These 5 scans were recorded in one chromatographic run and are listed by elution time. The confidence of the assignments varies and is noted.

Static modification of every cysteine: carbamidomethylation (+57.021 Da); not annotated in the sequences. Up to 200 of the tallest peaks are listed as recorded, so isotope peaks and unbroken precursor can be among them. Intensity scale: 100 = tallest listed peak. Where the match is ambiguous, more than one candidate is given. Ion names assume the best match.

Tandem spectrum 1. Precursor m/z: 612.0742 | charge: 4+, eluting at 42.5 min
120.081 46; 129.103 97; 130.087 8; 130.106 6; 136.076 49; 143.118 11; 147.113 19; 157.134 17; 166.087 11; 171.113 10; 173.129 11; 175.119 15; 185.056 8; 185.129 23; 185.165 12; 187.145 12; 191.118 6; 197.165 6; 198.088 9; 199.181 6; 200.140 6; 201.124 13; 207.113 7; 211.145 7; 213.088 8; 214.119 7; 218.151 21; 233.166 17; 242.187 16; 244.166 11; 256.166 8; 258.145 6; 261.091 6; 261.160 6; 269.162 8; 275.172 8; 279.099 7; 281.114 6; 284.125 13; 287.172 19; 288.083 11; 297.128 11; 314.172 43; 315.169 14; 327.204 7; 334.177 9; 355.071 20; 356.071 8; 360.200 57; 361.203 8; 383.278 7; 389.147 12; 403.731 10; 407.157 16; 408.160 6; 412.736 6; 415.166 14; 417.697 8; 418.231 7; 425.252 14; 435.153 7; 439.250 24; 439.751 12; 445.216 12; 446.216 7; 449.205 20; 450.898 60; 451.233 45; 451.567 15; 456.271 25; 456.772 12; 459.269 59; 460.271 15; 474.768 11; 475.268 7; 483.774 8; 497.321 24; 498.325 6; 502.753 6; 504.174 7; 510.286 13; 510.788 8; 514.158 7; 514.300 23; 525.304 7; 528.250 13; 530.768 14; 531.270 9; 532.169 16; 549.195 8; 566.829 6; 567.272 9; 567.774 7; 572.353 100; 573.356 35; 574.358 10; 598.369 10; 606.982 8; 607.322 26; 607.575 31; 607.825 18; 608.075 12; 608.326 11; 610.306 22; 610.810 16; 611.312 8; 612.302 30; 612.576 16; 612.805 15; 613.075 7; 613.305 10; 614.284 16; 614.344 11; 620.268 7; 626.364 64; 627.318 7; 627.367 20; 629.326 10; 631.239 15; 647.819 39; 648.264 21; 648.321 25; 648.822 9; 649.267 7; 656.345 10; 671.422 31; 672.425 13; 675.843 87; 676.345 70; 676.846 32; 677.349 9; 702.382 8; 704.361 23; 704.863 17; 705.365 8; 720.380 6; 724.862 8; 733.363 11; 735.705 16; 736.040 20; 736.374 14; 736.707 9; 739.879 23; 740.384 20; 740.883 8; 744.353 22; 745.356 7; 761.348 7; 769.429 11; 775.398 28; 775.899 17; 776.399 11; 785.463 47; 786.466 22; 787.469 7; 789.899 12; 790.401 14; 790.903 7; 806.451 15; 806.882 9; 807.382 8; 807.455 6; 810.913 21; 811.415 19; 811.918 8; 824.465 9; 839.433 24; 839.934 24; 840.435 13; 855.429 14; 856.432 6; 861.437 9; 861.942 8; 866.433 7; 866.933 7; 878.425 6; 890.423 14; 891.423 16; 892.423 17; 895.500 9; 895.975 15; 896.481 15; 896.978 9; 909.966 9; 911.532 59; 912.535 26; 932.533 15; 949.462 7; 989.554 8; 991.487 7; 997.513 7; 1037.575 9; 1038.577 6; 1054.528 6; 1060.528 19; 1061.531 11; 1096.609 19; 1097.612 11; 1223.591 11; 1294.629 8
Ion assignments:
* 147.113 = y1
* 275.172 = y2
* 775.398 = y6
* 890.423 = y7
* 1060.528 = y9
* 530.768 = y9++
* 1223.591 = y10
* 1294.629 = y11
* 647.819 = y11++
* 704.361 = y12++
* 739.879 = y13++
* 810.913 = y15++
* 861.437 = y16++
* 909.966 = y17++
* 606.982 = y17+++
* 383.278 = b3
* 497.321 = b4
* 626.364 = b5
* 824.465 = b7
* 412.736 = b7++
* 895.500 = b8
* 483.774 = b9++
* 1037.575 = b10
* 129.103 = y1-H2O
* 130.087 = y1-NH3
* 258.145 = y2-NH3
* 514.300 = y4-H2O
* 806.451 = b7-H2O
* 403.731 = b7-H2O++
* 439.250 = b8-H2O++
* 474.768 = b9-H2O++
* 510.286 = b10-H2O++
* 566.829 = b11-H2O++
* 769.429 = b15-NH3++
* 598.369 = a5
* 607.322 = parent-H2O++++
* 607.575 = parent-NH3++++
* 214.119 = int(AAA)
* 256.166 = int(AAL)
* 315.169 = int(TAAA)
* 327.204 = int(AAAL)
* 334.177 = int(YGL)
* 449.205 = int(YGLD)
* 525.304 = int(PTAAAL)
* 136.076 = immonium Y
* 130.106 = y1-H2O iso1
* 439.751 = b8-H2O++ iso1
* 475.268 = b9-H2O++ iso1
* 498.325 = b4 iso1
* 510.788 = b10-H2O++ iso1
* 531.270 = y9++ iso1
* 607.825 = parent-NH3++++ iso1
* 608.075 = parent-NH3++++ iso2
* 608.326 = parent-NH3++++ iso3
* 627.367 = b5 iso1
* 648.321 = y11++ iso1
* 648.822 = y11++ iso2
* 704.863 = y12++ iso1
* 705.365 = y12++ iso2
* 740.384 = y13++ iso1
* 740.883 = y13++ iso2
* 776.399 = y6 iso1
* 807.455 = b7-H2O iso1
* 811.415 = y15++ iso1
* 811.918 = y15++ iso2
* 861.942 = y16++ iso1
* 891.423 = y7 iso1
* 892.423 = y7 iso2
* 1038.577 = b10 iso1
* 1061.531 = y9 iso1
Proposed peptide: RIINEPTAAALAYGLDNEKEQK at M+1 98%

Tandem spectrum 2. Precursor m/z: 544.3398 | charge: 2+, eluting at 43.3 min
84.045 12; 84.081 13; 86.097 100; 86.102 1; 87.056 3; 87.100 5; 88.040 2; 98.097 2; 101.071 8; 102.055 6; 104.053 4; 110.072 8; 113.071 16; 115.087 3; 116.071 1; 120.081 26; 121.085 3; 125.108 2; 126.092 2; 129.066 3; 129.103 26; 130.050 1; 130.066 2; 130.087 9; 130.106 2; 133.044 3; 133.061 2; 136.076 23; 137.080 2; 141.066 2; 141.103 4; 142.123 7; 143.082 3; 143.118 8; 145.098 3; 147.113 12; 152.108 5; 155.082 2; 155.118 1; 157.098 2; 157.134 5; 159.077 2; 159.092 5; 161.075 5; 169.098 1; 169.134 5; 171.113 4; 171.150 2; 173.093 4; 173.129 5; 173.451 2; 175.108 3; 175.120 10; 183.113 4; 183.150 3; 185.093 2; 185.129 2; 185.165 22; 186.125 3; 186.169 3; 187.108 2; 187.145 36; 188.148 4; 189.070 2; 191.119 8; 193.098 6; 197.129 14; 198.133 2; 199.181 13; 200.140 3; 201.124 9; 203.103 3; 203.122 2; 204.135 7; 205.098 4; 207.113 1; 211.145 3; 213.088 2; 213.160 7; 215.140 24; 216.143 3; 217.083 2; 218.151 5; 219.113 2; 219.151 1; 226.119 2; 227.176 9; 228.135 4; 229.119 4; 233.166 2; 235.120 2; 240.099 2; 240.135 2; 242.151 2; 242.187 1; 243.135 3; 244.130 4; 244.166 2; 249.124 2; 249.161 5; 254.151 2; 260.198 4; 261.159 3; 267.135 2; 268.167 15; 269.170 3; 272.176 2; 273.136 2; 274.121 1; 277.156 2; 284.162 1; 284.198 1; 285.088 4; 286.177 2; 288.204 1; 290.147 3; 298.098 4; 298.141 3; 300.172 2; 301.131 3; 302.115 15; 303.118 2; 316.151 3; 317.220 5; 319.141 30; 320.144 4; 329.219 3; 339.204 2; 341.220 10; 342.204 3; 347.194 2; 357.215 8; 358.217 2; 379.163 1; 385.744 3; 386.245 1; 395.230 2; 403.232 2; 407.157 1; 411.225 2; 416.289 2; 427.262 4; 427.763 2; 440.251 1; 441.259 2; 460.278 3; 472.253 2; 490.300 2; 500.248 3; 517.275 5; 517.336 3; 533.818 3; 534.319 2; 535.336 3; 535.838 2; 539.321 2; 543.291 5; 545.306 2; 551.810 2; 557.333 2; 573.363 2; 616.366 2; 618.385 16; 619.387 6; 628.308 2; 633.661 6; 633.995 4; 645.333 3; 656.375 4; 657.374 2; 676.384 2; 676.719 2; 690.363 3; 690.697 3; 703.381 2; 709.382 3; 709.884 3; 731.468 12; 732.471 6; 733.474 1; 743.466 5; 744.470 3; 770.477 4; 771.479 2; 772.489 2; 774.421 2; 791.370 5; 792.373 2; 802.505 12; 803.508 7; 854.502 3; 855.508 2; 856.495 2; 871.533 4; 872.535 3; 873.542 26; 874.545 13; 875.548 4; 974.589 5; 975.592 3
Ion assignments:
* 147.113 = y1
* 204.135 = y2
* 317.220 = y3
* 416.289 = y4
* 517.336 = y5
* 618.385 = y6
* 731.468 = y7
* 802.505 = y8
* 873.542 = y9
* 974.589 = y10
* 215.140 = b2
* 286.177 = b3
* 357.215 = b4
* 129.103 = y1-H2O
* 130.087 = y1-NH3
* 186.125 = y2-H2O
* 187.108 = y2-NH3
* 197.129 = b2-H2O
* 268.167 = b3-H2O
* 339.204 = b4-H2O
* 187.145 = a2
* 329.219 = a4
* 535.336 = parent-H2O++
* 226.119 = int(TAA-H2O)
* 244.130 = int(TAA)
* 84.081 = immonium K-NH3
* 86.097 = immonium L/I
* 87.100 = immonium L/I iso1
* 188.148 = a2 iso1
* 198.133 = b2-H2O iso1
* 216.143 = b2 iso1
* 269.170 = b3-H2O iso1
* 358.217 = b4 iso1
* 535.838 = parent-H2O++ iso1
* 619.387 = y6 iso1
* 732.471 = y7 iso1
* 733.474 = y7 iso2
* 803.508 = y8 iso1
* 874.545 = y9 iso1
* 875.548 = y9 iso2
* 975.592 = y10 iso1
Proposed peptide: LTAAITTVLGK 99%

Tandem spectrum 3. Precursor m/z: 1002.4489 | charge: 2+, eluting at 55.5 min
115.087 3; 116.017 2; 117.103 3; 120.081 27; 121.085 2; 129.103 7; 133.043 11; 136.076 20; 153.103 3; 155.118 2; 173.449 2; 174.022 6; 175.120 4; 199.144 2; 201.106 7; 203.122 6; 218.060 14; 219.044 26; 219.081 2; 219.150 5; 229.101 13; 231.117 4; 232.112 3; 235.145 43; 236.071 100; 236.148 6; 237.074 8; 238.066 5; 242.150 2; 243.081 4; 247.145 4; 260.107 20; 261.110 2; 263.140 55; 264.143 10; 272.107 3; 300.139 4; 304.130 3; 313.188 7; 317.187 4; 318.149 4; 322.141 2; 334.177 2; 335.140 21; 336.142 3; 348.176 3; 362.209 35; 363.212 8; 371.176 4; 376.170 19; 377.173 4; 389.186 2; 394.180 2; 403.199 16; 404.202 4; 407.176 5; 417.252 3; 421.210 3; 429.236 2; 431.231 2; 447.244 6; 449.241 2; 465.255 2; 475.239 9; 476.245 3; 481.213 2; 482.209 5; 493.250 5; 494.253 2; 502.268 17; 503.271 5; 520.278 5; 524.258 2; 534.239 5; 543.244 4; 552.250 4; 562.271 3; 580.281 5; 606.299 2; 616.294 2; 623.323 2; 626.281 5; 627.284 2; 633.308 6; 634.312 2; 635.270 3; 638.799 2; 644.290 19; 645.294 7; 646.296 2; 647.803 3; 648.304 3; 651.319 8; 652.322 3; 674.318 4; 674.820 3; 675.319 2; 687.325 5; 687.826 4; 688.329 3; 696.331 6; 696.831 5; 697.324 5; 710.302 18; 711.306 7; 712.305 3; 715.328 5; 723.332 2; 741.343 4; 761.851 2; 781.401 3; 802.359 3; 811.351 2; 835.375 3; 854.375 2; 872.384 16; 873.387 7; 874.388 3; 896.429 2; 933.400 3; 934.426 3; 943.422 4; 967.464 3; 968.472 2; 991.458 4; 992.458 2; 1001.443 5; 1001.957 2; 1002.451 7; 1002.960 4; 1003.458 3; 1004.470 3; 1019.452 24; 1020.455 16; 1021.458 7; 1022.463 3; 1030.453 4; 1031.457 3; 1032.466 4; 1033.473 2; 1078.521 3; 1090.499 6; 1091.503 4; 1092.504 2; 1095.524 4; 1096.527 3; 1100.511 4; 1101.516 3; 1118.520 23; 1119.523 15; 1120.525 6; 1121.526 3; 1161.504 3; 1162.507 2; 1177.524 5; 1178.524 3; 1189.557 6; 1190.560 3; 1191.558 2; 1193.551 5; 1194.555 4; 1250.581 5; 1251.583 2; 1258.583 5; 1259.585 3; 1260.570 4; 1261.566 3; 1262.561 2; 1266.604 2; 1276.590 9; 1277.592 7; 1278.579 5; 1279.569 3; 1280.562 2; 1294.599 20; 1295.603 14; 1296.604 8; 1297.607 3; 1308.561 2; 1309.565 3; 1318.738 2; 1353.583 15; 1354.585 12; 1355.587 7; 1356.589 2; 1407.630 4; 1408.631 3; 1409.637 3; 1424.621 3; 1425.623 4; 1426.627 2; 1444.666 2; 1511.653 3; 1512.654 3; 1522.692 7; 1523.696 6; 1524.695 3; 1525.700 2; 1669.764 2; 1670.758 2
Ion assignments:
* 236.071 = y2
* 335.140 = y3
* 482.209 = y4
* 710.302 = y6
* 811.351 = y7
* 1353.583 = y12
* 1424.621 = y13
* 1511.653 = y14
* 263.140 = b2
* 362.209 = b3
* 493.250 = b4
* 580.281 = b5
* 651.319 = b6
* 1078.521 = b10
* 1193.551 = b11
* 1294.599 = b12
* 647.803 = b12++
* 696.331 = b13++
* 1522.692 = b14
* 761.851 = b14++
* 1669.764 = b15
* 218.060 = y2-H2O
* 475.239 = b4-H2O
* 562.271 = b5-H2O
* 633.308 = b6-H2O
* 1276.590 = b12-H2O
* 638.799 = b12-H2O++
* 687.325 = b13-H2O++
* 235.145 = a2
* 465.255 = a4
* 623.323 = a6
* 1266.604 = a12
* 1002.451 = parent++
* 199.144 = int(VV)
* 201.106 = int(PM-CO)
* 203.122 = int(VM-CO)
* 219.081 = int(MS)
* 219.150 = int(FV-CO)
* 229.101 = int(PM)
* 231.117 = int(VM)
* 232.112 = int(VC-CO)
* 247.145 = int(FV)
* 260.107 = int(VC)
* 300.139 = int(VMS-H2O)
* 313.188 = int(PSK)
* 318.149 = int(VMS)
* 376.170 = int(PMF)
* 389.186 = int(VMSA)
* 407.176 = int(FVC)
* 543.244 = int(PSKDD)
* 635.270 = int(PMFVC)
* 644.290 = int(PSKDDT)
* 120.081 = immonium F
* 133.043 = immonium C(cam)
* 136.076 = immonium Y
* 121.085 = immonium F iso1
* 236.148 = a2 iso1
* 237.074 = y2 iso1
* 261.110 = int(VC) iso1
* 264.143 = b2 iso1
* 336.142 = y3 iso1
* 363.212 = b3 iso1
* 377.173 = int(PMF) iso1
* 476.245 = b4-H2O iso1
* 494.253 = b4 iso1
* 634.312 = b6-H2O iso1
* 645.294 = int(PSKDDT) iso1
* 646.296 = int(PSKDDT) iso2
* 648.304 = b12++ iso1
* 652.322 = b6 iso1
* 687.826 = b13-H2O++ iso1
* 688.329 = b13-H2O++ iso2
* 696.831 = b13++ iso1
* 711.306 = y6 iso1
* 712.305 = y6 iso2
* 1002.960 = parent++ iso1
* 1003.458 = parent++ iso2
* 1194.555 = b11 iso1
* 1277.592 = b12-H2O iso1
* 1295.603 = b12 iso1
* 1296.604 = b12 iso2
* 1297.607 = b12 iso3
* 1354.585 = y12 iso1
* 1355.587 = y12 iso2
* 1356.589 = y12 iso3
* 1425.623 = y13 iso1
* 1426.627 = y13 iso2
* 1512.654 = y14 iso1
* 1523.696 = b14 iso1
* 1524.695 = b14 iso2
* 1525.700 = b14 iso3
* 1670.758 = b15 iso1
Proposed peptide: YVVMSAPSKDDTPMFVCG 99%

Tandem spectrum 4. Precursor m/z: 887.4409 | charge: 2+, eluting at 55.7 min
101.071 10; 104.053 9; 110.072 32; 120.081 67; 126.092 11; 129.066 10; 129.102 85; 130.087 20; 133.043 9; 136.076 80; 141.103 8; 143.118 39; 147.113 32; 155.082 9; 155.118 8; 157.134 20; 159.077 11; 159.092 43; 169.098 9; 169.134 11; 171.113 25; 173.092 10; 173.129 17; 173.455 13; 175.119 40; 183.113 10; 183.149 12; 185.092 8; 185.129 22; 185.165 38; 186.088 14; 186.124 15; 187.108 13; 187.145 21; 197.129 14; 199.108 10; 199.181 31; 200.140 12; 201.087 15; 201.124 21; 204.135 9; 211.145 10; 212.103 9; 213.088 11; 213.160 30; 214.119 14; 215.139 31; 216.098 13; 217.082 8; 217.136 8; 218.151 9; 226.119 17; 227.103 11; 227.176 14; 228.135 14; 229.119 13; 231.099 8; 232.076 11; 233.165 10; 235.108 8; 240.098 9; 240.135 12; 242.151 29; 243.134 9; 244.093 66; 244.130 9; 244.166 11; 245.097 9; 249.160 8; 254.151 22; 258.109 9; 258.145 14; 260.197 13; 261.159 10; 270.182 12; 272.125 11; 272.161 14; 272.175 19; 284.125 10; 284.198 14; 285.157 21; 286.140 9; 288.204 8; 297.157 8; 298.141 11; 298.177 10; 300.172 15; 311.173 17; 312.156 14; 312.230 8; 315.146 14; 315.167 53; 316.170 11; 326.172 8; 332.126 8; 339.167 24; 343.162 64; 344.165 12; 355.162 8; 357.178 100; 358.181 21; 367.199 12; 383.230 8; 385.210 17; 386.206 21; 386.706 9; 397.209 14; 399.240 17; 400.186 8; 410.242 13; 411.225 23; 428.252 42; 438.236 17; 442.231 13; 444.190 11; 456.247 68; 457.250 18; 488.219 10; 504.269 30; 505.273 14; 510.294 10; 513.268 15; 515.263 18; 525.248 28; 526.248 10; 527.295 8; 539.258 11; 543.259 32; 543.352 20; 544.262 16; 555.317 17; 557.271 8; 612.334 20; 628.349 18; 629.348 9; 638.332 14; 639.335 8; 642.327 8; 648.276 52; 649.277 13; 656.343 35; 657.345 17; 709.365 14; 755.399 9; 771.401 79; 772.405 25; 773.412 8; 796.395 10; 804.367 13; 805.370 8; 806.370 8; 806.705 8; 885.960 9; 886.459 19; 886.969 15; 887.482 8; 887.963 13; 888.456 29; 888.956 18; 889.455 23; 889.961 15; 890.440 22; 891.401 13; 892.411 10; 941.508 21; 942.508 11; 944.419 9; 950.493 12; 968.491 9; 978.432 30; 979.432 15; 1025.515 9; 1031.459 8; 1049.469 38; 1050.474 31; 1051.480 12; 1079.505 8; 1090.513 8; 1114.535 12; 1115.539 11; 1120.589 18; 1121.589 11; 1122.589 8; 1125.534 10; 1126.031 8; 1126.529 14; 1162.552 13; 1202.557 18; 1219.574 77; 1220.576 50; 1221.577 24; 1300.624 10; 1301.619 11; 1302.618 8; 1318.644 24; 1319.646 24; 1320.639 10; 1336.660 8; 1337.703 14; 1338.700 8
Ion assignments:
* 648.276 = y6
* 804.367 = y8
* 891.401 = y9
* 978.432 = y10
* 1049.469 = y11
* 1162.552 = y12
* 1219.574 = y13
* 1318.644 = y14
* 129.066 = b2
* 244.093 = b3
* 343.162 = b4
* 456.247 = b5
* 555.317 = b6
* 612.334 = b7
* 235.108 = y2-H2O
* 1031.459 = y11-H2O
* 1202.557 = y13-NH3
* 1300.624 = y14-H2O
* 1301.619 = y14-NH3
* 438.236 = b5-H2O
* 101.071 = a2
* 216.098 = a3
* 315.167 = a4
* 428.252 = a5
* 226.119 = int(SGV-H2O)
* 242.151 = int(GIA)
* 244.130 = int(SGV)
* 254.151 = int(IAS-H2O)
* 270.182 = int(LVG)
* 272.125 = int(GDV)
* 272.161 = int(IAS)
* 312.230 = int(VLV)
* 385.210 = int(GDVL)
* 110.072 = immonium H
* 120.081 = immonium F
* 245.097 = b3 iso1
* 316.170 = a4 iso1
* 344.165 = b4 iso1
* 457.250 = b5 iso1
* 649.277 = y6 iso1
* 805.370 = y8 iso1
* 806.370 = y8 iso2
* 892.411 = y9 iso1
* 979.432 = y10 iso1
* 1050.474 = y11 iso1
* 1051.480 = y11 iso2
* 1220.576 = y13 iso1
* 1221.577 = y13 iso2
* 1302.618 = y14-NH3 iso1
* 1319.646 = y14 iso1
* 1320.639 = y14 iso2
Proposed peptide: AGDVLVGIASSGVHSNGFS 99%

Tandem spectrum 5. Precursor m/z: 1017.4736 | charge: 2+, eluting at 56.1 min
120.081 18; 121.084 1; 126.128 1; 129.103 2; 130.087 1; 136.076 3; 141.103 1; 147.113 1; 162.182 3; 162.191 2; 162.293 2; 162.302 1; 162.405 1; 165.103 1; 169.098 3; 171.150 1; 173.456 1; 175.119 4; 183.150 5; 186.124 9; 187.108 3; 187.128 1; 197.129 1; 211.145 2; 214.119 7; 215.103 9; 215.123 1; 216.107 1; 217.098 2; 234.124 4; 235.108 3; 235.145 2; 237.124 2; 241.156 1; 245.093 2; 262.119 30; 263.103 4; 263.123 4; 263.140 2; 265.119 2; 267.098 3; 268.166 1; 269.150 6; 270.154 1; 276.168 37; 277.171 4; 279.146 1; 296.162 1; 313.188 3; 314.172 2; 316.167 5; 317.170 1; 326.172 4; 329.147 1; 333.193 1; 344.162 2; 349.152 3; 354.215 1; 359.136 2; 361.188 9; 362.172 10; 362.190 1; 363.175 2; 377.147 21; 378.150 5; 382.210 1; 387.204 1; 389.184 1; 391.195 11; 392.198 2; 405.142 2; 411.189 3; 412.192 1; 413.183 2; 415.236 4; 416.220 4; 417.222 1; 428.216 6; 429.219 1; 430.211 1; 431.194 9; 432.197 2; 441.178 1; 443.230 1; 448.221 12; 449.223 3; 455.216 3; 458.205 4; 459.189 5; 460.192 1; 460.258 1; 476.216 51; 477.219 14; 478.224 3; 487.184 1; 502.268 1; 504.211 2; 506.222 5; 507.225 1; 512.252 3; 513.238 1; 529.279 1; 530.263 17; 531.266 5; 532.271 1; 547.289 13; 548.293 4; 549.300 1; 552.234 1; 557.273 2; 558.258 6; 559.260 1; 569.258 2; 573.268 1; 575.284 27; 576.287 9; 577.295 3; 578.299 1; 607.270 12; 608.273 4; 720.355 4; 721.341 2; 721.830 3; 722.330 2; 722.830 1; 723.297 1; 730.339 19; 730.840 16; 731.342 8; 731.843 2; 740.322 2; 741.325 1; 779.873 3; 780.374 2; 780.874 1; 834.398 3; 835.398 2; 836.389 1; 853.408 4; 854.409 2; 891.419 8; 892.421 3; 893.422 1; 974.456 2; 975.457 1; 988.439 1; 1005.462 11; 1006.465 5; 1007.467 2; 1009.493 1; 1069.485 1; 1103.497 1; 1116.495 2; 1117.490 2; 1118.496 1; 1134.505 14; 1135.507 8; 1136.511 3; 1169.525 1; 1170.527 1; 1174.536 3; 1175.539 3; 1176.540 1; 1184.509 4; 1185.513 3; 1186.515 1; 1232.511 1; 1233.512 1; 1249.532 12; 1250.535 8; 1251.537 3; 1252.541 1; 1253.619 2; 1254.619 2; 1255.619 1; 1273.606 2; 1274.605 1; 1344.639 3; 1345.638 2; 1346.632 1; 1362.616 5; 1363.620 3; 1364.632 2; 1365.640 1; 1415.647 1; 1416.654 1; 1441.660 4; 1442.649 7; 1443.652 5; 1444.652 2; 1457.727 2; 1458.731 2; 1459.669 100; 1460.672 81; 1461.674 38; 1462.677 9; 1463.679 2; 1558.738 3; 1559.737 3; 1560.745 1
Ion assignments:
* 175.119 = y1
* 276.168 = y2
* 391.195 = y3
* 506.222 = y4
* 607.270 = y5
* 720.355 = y6
* 834.398 = y7
* 891.419 = y8
* 1005.462 = y9
* 1134.505 = y10
* 1249.532 = y11
* 1362.616 = y12
* 1459.669 = y13
* 730.339 = y13++
* 1558.738 = y14
* 779.873 = y14++
* 215.103 = b2
* 362.172 = b3
* 476.216 = b4
* 575.284 = b5
* 988.439 = y9-NH3
* 1116.495 = y10-H2O
* 1232.511 = y11-NH3
* 1441.660 = y13-H2O
* 1442.649 = y13-NH3
* 721.830 = y13-NH3++
* 344.162 = b3-H2O
* 458.205 = b4-H2O
* 459.189 = b4-NH3
* 557.273 = b5-H2O
* 558.258 = b5-NH3
* 187.108 = a2
* 448.221 = a4
* 547.289 = a5
* 183.150 = int(PL-CO)
* 186.124 = int(NV-CO)
* 197.129 = int(VP)
* 211.145 = int(PL)
* 214.119 = int(NV)
* 234.124 = int(FN-CO)
* 235.108 = int(DF-CO)
* 262.119 = int(FN)
* 263.103 = int(DF)
* 326.172 = int(PLD)
* 361.188 = int(FNV)
* 377.147 = int(DFN)
* 455.216 = int(PLDE)
* 569.258 = int(PLDEN)
* 120.081 = immonium F
* 121.084 = immonium F iso1
* 187.128 = int(NV-CO) iso1
* 215.123 = int(NV) iso1
* 216.107 = b2 iso1
* 263.123 = int(FN) iso1
* 277.171 = y2 iso1
* 362.190 = int(FNV) iso1
* 363.175 = b3 iso1
* 378.150 = int(DFN) iso1
* 392.198 = y3 iso1
* 449.223 = a4 iso1
* 460.192 = b4-NH3 iso1
* 477.219 = b4 iso1
* 478.224 = b4 iso2
* 507.225 = y4 iso1
* 548.293 = a5 iso1
* 549.300 = a5 iso2
* 559.260 = b5-NH3 iso1
* 576.287 = b5 iso1
* 577.295 = b5 iso2
* 578.299 = b5 iso3
* 608.273 = y5 iso1
* 722.330 = y13-NH3++ iso1
* 722.830 = y13-NH3++ iso2
* 730.840 = y13++ iso1
* 731.342 = y13++ iso2
* 731.843 = y13++ iso3
* 780.374 = y14++ iso1
* 780.874 = y14++ iso2
* 835.398 = y7 iso1
* 892.421 = y8 iso1
* 893.422 = y8 iso2
* 1006.465 = y9 iso1
* 1007.467 = y9 iso2
* 1117.490 = y10-H2O iso1
* 1118.496 = y10-H2O iso2
* 1135.507 = y10 iso1
* 1136.511 = y10 iso2
* 1233.512 = y11-NH3 iso1
* 1250.535 = y11 iso1
* 1251.537 = y11 iso2
* 1252.541 = y11 iso3
* 1363.620 = y12 iso1
* 1364.632 = y12 iso2
* 1365.640 = y12 iso3
* 1443.652 = y13-NH3 iso1
* 1444.652 = y13-NH3 iso2
* 1460.672 = y13 iso1
* 1461.674 = y13 iso2
* 1462.677 = y13 iso3
* 1559.737 = y14 iso1
* 1560.745 = y14 iso2
Proposed peptide: VDFNVPLDENGNITDDTR 75%

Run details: Conditions of this sample: organism: mouse cecal microbiota; treatment: 100% U-13C glucose labelling; medium: deoxygenated M9 medium with 0.3 g/L sodium thioglycolate; setting: anaerobic incubation. The protease here was trypsin. Acquired on Orbitrap Fusion Lumos with HCD.